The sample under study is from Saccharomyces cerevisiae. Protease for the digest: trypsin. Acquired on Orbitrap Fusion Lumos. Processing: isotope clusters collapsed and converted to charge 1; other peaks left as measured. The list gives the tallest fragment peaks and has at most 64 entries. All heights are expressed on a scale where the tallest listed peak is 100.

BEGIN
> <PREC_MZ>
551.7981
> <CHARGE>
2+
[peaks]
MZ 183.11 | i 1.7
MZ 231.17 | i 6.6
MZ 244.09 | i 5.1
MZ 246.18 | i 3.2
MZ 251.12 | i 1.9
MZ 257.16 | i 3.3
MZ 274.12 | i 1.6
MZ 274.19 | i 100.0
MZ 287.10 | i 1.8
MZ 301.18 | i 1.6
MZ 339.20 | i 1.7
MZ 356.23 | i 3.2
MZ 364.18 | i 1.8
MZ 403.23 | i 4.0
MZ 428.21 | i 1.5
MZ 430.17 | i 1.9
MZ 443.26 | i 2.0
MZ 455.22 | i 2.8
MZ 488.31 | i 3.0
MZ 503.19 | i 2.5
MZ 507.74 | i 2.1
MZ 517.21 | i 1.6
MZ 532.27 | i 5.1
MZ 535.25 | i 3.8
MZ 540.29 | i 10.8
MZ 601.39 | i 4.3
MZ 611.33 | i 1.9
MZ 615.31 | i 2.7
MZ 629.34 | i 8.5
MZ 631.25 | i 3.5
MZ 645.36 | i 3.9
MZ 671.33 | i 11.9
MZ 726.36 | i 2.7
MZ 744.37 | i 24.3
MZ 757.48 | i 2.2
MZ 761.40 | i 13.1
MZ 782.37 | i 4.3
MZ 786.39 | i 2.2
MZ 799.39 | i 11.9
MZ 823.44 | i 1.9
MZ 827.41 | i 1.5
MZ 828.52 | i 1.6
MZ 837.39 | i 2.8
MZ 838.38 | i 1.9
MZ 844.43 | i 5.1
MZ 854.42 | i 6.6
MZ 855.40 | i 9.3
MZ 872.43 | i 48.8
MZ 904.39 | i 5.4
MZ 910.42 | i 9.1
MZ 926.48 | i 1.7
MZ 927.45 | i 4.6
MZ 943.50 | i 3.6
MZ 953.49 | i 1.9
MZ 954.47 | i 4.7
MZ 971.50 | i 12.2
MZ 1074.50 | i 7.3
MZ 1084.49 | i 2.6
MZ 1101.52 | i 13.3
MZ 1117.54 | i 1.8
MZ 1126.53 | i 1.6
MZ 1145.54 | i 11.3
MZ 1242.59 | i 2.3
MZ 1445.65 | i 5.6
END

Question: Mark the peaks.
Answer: 231.17 [y(2)], 339.20 [b(3)-17], 356.23 [b(3)], 364.18 [b(6)-17^2+], 428.21 [b(7)-17^2+], 430.17 [int. WDQ], 443.26 [b(4)], 503.19 [int. NSWD], 517.21 [int. SWDQ], 611.33 [b(5)-18], 629.34 [b(5)], 726.36 [b(6)-18], 744.37 [b(6)], 844.43 [a(7)], 854.42 [b(7)-18], 855.40 [b(7)-17], 872.43 [b(7)], 943.50 [a(8)], 953.49 [b(8)-18], 954.47 [b(8)-17], 971.50 [b(8)]

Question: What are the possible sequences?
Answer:
1. KINSWDQVL, near certain